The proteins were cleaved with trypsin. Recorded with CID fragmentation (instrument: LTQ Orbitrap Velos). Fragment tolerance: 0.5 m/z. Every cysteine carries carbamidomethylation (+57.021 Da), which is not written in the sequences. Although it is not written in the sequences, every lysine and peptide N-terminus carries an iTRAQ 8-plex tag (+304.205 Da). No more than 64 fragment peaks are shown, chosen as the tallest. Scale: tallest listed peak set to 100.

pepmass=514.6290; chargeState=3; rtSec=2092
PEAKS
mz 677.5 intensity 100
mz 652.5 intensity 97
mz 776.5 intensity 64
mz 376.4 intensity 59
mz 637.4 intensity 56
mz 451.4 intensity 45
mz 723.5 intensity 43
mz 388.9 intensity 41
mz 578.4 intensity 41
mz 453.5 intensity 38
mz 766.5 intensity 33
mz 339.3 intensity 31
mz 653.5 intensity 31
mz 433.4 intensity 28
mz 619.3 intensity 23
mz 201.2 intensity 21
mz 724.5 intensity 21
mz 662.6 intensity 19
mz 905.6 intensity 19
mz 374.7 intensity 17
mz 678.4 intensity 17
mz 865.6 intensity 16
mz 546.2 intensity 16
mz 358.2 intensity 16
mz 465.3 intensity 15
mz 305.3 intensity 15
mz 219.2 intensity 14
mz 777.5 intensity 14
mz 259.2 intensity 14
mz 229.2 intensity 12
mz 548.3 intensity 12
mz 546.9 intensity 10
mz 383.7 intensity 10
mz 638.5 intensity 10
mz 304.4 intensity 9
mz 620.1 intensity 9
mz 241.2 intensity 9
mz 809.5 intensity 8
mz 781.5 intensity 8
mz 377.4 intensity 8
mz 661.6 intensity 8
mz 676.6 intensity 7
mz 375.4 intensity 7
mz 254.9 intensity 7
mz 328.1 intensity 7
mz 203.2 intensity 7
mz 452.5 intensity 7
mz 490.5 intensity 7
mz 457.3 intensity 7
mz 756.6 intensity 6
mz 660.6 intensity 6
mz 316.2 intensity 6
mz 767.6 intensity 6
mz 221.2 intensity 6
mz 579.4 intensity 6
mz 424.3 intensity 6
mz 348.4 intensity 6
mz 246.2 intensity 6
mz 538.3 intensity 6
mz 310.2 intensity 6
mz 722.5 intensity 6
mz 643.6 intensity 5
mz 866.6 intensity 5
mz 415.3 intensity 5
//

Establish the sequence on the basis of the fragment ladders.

The precursor at m/z 514.6290 with charge 3+ has a neutral mass of 1540.865 Da.

y series read C-terminus first; origin at water plus a proton (19.018):
y1 451.4: +432.4 = K(+304.21)
y? 637.4: +186.0 = maybe W, or A + D, or E + G, or S + V; order not shown
y? 766.5: +129.1 = E
y? 865.6: +99.1 = V
Remainder from the last y ion to MH+: 676.3 = possibly W + W, after taking off the terminal +304.21

b ions in order from the N-terminus, measured from a proton (1.007):
b1 465.3: +464.3 = C(+57.02) with the terminal +304.21
b2 578.4: +113.1 = L/I
b3 677.5: +99.1 = V
b4 776.5: +99.0 = V
b5 905.6: +129.1 = E
Delta (MH+ - H2O - last b): 618.3 = maybe K(+304.21) + W; order not shown

Putting the steps together: CLVVE[gap 186.0]K. This is not a full sequence. Read L as L or I.

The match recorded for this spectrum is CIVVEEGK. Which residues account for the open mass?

186.0 = EG (calculated 186.064)
The whole peptide comes to 1540.874 Da, against 1540.865 measured.

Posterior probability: 99%
Labelled peaks: 254.9: y2 2+, 374.7: y4-H2O 2+, 383.7: y4 2+, 388.9: b4 2+, 433.4: y5 2+, 451.4: y1, 452.5: y1 13C, 453.5: b5 2+, 465.3: b1, 578.4: b2, 579.4: b2 13C, 637.4: y3, 638.5: y3 13C, 677.5: b3, 678.4: b3 13C, 766.5: y4, 767.6: y4 13C, 776.5: b4, 777.5: b4 13C, 865.6: y5, 866.6: y5 13C, 905.6: b5